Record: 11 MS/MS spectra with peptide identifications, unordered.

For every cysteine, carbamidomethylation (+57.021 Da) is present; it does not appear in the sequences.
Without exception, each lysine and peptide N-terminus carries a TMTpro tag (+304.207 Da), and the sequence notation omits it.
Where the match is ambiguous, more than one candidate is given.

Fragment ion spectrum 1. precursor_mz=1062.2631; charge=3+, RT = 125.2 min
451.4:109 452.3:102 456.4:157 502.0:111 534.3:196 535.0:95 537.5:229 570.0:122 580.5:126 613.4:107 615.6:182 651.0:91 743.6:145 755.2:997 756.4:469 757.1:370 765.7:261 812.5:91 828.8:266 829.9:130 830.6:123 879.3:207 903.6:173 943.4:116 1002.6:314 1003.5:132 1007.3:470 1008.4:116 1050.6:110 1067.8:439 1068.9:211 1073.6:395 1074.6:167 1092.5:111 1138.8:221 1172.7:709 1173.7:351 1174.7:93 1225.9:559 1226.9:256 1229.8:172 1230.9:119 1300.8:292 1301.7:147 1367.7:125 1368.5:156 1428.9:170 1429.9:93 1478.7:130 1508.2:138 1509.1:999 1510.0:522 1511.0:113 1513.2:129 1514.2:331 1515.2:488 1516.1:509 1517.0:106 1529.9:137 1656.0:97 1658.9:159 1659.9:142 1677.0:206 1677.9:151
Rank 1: FQYCVAVGAQTFPSVSAPSKK
Confidence: 99%
Fragment assignments:
- 451.4: y1
- 1067.8: y4
- 1138.8: y5
- 570.0: y5 2+
- 1225.9: y6
- 1509.1: y9
- 755.2: y9 2+
- 1656.0: y10
- 828.8: y10 2+
- 879.3: y11 2+
- 943.4: y12 2+
- 1007.3: y14 2+
- 1092.5: y16 2+
- 580.5: b2
- 743.6: b3
- 903.6: b4
- 1002.6: b5
- 502.0: b5 2+
- 1073.6: b6
- 537.5: b6 2+
- 1172.7: b7
- 1229.8: b8
- 615.6: b8 2+
- 1300.8: b9
- 1428.9: b10
- 1529.9: b11
- 765.7: b11 2+
- 1677.0: b12
- 1658.9: b12-H2O
- 1050.6: b17-H2O 2+
- 1367.7: b20 2+ or y20 2+
- 1003.5: b5 M+1
- 1068.9: y4 M+1
- 1074.6: b6 M+1
- 1173.7: b7 M+1
- 1226.9: y6 M+1
- 1230.9: b8 M+1
- 1301.7: b9 M+1
- 1429.9: b10 M+1
- 1510.0: y9 M+1
- 1659.9: b12-H2O M+1
- 1677.9: b12 M+1

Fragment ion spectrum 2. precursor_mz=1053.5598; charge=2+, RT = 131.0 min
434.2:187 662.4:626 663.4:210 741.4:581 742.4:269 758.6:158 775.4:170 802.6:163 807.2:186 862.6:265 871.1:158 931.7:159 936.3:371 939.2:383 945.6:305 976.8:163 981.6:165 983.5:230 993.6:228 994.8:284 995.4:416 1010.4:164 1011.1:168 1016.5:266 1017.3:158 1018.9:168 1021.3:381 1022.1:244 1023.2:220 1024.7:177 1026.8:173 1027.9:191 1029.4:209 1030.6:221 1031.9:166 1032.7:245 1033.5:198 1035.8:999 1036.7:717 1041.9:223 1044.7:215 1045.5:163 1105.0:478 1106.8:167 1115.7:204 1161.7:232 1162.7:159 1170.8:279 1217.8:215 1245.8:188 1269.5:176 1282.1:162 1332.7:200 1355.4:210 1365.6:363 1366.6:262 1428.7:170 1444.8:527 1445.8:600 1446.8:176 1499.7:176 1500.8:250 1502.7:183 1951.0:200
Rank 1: ELDAEGLEAVQQTVGSR
Confidence: 90%
Fragment assignments:
- 775.4: y7
- 945.6: y9
- 1444.8: y14
- 434.2: b1
- 662.4: b3
- 862.6: b5
- 1032.7: b7
- 1161.7: b8
- 1044.7: precursor-H2O 2+
- 663.4: b3 M+1
- 1162.7: b8 M+1

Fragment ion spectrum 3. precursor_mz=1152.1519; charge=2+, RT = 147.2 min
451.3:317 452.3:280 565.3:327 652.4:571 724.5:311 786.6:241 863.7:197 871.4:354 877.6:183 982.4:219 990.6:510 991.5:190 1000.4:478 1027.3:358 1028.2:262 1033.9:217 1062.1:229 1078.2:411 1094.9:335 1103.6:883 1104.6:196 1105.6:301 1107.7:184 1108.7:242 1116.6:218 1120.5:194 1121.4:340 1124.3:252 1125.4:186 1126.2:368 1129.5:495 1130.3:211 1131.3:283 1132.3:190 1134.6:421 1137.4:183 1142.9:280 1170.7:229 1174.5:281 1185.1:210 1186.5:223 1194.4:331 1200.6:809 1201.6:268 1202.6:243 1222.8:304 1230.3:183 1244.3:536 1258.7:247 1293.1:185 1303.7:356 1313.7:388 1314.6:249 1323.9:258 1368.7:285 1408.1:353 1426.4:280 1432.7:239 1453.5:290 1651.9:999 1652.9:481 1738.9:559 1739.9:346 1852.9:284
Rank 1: FLSPQLIAEEFCLK
Confidence: 99%
Fragment assignments:
- 451.3: y1
- 724.5: y3
- 871.4: y4
- 1000.4: y5
- 1129.5: y6
- 1200.6: y7
- 1313.7: y8
- 1651.9: y11
- 1738.9: y12
- 452.3: b1
- 565.3: b2
- 652.4: b3
- 877.6: b5
- 990.6: b6
- 1103.6: b7
- 1303.7: b9
- 1432.7: b10
- 1852.9: b13
- 982.4: y5-H2O
- 991.5: b6 M+1
- 1104.6: b7 M+1
- 1130.3: y6 M+1
- 1201.6: y7 M+1
- 1314.6: y8 M+1
- 1652.9: y11 M+1

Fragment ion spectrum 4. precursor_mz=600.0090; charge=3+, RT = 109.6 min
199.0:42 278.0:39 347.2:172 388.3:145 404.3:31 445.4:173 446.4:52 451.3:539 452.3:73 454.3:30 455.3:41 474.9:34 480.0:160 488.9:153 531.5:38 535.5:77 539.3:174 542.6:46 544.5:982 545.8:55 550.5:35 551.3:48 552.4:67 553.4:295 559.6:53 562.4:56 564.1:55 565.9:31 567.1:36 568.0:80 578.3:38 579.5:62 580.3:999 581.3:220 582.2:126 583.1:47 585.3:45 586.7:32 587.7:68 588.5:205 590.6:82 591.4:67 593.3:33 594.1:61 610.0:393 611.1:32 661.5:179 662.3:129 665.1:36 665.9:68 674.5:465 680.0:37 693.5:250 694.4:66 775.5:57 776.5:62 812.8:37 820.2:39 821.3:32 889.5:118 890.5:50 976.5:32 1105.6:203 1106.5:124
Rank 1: VEELNSEIEK
Confidence: 99%
Fragment assignments:
- 451.3: y1
- 580.3: y2
- 693.5: y3
- 347.2: y3 2+
- 455.3: y5 2+
- 404.3: b1
- 775.5: b4
- 388.3: b4 2+
- 889.5: b5
- 445.4: b5 2+
- 976.5: b6
- 488.9: b6 2+
- 1105.6: b7
- 553.4: b7 2+
- 610.0: b8 2+
- 674.5: b9 2+
- 562.4: y2-H2O
- 480.0: b6-H2O 2+
- 544.5: b7-H2O 2+
- 452.3: y1 M+1
- 581.3: y2 M+1
- 694.4: y3 M+1
- 890.5: b5 M+1
- 1106.5: b7 M+1

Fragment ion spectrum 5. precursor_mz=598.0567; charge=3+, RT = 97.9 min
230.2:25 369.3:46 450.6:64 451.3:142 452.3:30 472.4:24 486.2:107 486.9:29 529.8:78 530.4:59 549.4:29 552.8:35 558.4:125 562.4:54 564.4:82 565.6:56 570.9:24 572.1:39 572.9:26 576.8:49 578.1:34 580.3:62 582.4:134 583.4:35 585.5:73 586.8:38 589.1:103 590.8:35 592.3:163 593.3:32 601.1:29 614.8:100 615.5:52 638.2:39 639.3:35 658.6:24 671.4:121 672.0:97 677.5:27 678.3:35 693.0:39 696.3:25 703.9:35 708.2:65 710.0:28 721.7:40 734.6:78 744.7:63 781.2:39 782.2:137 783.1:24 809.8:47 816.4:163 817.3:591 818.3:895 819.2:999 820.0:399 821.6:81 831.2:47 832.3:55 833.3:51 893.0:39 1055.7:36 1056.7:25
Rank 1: KYASGLLK
Confidence: 99%
Fragment assignments:
- 451.3: y1
- 564.4: y2
- 677.5: y3
- 734.6: y4
- 821.6: y5
- 1055.7: y7
- 486.2: b3 2+
- 529.8: b4 2+
- 558.4: b5 2+
- 614.8: b6 2+
- 671.4: b7 2+
- 592.3: precursor-H2O 3+
- 452.3: y1 M+1
- 1056.7: y7 M+1

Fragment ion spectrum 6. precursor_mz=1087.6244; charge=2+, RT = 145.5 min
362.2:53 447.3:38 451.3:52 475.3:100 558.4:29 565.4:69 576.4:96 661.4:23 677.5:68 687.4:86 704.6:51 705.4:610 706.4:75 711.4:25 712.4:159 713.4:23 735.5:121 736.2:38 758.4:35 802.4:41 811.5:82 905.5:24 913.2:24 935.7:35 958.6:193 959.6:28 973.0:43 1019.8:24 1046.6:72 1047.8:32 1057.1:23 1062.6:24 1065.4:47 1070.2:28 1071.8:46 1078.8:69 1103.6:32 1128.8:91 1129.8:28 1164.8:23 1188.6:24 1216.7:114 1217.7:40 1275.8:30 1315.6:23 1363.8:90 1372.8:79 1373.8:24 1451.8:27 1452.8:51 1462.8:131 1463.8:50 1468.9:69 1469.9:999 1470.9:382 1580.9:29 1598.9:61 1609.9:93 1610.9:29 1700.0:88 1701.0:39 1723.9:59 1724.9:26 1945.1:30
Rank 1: GITEPPFGIFVFNK
Confidence: 99%
Fragment assignments:
- 451.3: y1
- 565.4: y2
- 712.4: y3
- 811.5: y4
- 958.6: y5
- 1128.8: y7
- 1275.8: y8
- 1372.8: y9
- 1469.9: y10
- 735.5: y10 2+
- 1598.9: y11
- 1700.0: y12
- 362.2: b1
- 475.3: b2
- 576.4: b3
- 705.4: b4
- 802.4: b5
- 1046.6: b7
- 1103.6: b8
- 1216.7: b9
- 1363.8: b10
- 1462.8: b11
- 1609.9: b12
- 1723.9: b13
- 1451.8: y10-H2O
- 1452.8: y10-NH3
- 1580.9: y11-H2O
- 558.4: b3-H2O
- 687.4: b4-H2O
- 447.3: a2
- 677.5: a4
- 1188.6: a9
- 1078.8: precursor-H2O 2+
- 706.4: b4 M+1
- 713.4: y3 M+1
- 959.6: y5 M+1
- 1129.8: y7 M+1
- 1217.7: b9 M+1
- 1373.8: y9 M+1
- 1463.8: b11 M+1
- 1470.9: y10 M+1
- 1610.9: b12 M+1
- 1701.0: y12 M+1
- 1724.9: b13 M+1

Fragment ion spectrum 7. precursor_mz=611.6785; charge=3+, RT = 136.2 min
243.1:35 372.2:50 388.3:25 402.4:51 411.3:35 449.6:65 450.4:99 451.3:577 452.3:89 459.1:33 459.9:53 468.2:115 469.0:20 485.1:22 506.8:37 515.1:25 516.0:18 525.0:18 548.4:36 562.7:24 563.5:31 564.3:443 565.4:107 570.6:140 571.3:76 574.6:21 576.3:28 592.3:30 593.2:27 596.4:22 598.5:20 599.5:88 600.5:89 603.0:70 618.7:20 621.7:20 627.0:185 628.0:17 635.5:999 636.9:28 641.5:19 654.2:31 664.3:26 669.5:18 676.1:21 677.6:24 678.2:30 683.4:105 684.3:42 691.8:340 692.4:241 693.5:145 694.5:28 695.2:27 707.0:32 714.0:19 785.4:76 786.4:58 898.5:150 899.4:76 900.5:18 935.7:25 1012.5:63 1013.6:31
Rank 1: YMWINQELK
Confidence: 99%
Fragment assignments:
- 451.3: y1
- 564.3: y2
- 693.5: y3
- 411.3: y4 2+
- 683.4: y8 2+
- 599.5: b2
- 785.4: b3
- 898.5: b4
- 1012.5: b5
- 506.8: b5 2+
- 570.6: b6 2+
- 635.5: b7 2+
- 691.8: b8 2+
- 468.2: b1 or y5 2+
- 452.3: y1 M+1
- 565.4: y2 M+1
- 694.5: y3 M+1
- 899.4: b4 M+1
- 1013.6: b5 M+1

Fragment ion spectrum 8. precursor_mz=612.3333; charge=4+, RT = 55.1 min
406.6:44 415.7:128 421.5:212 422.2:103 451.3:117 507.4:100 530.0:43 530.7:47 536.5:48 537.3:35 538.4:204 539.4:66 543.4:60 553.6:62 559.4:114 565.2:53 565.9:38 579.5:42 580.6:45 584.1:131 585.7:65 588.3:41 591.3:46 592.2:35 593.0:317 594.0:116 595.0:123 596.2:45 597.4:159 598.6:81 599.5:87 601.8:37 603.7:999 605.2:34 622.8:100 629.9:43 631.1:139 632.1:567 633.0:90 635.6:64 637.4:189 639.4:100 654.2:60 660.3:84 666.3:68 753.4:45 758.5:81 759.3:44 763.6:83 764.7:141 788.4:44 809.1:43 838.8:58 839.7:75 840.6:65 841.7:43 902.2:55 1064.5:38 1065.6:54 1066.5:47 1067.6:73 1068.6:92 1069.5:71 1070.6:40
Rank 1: THTGEKPCSSNTSK
Confidence: 99%
Fragment assignments:
- 451.3: y1
- 538.4: y2
- 639.4: y3
- 753.4: y4
- 593.0: y8 2+
- 809.1: y9 2+
- 902.2: y11 2+
- 543.4: b2
- 415.7: b5 2+
- 632.1: b6 2+
- 507.4: b8 3+
- 603.7: b11 3+
- 637.4: b12 3+
- 539.4: y2 M+1

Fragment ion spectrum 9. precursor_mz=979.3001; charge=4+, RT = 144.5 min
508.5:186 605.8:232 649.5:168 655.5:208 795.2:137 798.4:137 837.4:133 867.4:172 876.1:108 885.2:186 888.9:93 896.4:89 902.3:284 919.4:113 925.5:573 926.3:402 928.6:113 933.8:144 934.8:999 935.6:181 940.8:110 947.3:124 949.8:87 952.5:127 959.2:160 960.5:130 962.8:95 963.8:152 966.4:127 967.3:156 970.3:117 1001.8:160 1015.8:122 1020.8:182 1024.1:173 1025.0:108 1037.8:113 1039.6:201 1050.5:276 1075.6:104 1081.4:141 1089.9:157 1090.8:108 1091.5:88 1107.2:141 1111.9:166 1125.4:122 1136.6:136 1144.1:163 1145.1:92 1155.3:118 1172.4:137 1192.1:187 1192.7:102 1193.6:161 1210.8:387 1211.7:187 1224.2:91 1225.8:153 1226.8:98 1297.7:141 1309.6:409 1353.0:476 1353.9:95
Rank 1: KVDSSVLGSLSSVPLTGFSFSPGNSSLFGK
Confidence: 90%
Fragment assignments:
- 508.5: y2
- 655.5: y3
- 1210.8: y9
- 1297.7: y10
- 919.4: y15 2+
- 1024.1: y17 2+
- 885.2: b12 2+
- 934.8: b13 2+
- 1309.6: b20 2+
- 1353.0: b21 2+
- 925.5: y6-NH3 or b13-H2O 2+
- 1039.6: b15 2+ or y7-NH3
- 1211.7: y9 M+1

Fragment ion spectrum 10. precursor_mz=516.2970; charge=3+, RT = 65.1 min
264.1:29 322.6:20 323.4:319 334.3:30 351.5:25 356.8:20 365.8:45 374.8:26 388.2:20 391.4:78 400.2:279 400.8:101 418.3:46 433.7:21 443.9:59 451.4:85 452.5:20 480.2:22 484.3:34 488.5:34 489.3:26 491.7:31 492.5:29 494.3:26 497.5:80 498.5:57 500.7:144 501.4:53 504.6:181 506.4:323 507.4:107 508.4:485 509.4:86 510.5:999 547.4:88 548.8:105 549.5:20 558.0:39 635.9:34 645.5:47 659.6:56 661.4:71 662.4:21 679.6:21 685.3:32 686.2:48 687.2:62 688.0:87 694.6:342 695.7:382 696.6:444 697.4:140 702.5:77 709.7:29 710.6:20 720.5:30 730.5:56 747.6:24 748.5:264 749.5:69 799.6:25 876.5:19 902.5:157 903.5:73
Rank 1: LENSPGHGK
Confidence: 99%
Fragment assignments:
- 451.4: y1
- 508.4: y2
- 645.5: y3
- 323.4: y3 2+
- 702.5: y4
- 799.6: y5
- 400.2: y5 2+
- 443.9: y6 2+
- 500.7: y7 2+
- 418.3: b1
- 547.4: b2
- 661.4: b3
- 748.5: b4
- 374.8: b4 2+
- 902.5: b6
- 548.8: b8 2+
- 510.5: precursor-H2O 3+
- 452.5: y1 M+1
- 509.4: y2 M+1
- 662.4: b3 M+1
- 749.5: b4 M+1
- 903.5: b6 M+1

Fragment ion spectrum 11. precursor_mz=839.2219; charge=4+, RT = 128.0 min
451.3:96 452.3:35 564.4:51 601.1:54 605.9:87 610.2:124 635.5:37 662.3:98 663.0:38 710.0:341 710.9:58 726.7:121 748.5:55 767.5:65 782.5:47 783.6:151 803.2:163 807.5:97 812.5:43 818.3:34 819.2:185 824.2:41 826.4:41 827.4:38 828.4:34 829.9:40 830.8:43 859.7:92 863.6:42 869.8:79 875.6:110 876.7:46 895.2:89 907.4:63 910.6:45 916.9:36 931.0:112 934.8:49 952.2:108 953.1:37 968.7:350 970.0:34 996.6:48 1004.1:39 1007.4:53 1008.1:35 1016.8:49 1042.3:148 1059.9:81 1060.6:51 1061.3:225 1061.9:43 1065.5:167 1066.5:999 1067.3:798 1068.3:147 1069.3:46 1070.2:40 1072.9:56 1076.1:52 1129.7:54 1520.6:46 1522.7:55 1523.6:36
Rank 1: KQCANLQNAIADAEQRGELALK
Confidence: 99%
Fragment assignments:
- 451.3: y1
- 564.4: y2
- 635.5: y3
- 748.5: y4
- 934.8: y6
- 610.2: y8 2+
- 710.0: y10 2+
- 767.5: y11 2+
- 803.2: y12 2+
- 859.7: y13 2+
- 895.2: y14 2+
- 952.2: y15 2+
- 1129.7: y18 2+
- 605.9: b5 2+
- 662.3: b6 2+
- 726.7: b7 2+
- 783.6: b8 2+
- 819.2: b9 2+
- 875.6: b10 2+
- 968.7: b12 2+
- 1004.1: b13 2+
- 807.5: b16 3+
- 931.0: b20 3+
- 1059.9: b14-H2O 2+ or b14-NH3 2+
- 452.3: y1 M+1

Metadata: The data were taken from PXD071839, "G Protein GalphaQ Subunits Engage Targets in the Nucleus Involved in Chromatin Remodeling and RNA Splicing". The sample was sourced from Homo sapiens. Proximity labeling screen to identify signaling partners of the G protein alpha subunit Galphaq in HEK293A cells using TurboID fused to wild-type or constitutively active (Q209L) Galphaq, with a plasma membrane-targeted TurboID-CaaX as a non-specific control, each in triplicate. Biotinylated proteins were captured by streptavidin and quantified by TMT10plex multiplexed LC-MS/MS. Sample details: strain: HEK293A; material: cells; extract: streptavidin pulldown of biotinylated proteins; multiplexed conditions: Galphaq(Q209L)-TurboID, Galphaq(wild type)-TurboID, TurboID-CaaX control. Protease for the digest: trypsin. Which instrument and fragmentation? Orbitrap Fusion and CID. MS2 resolution: low (0.5 m/z tolerance).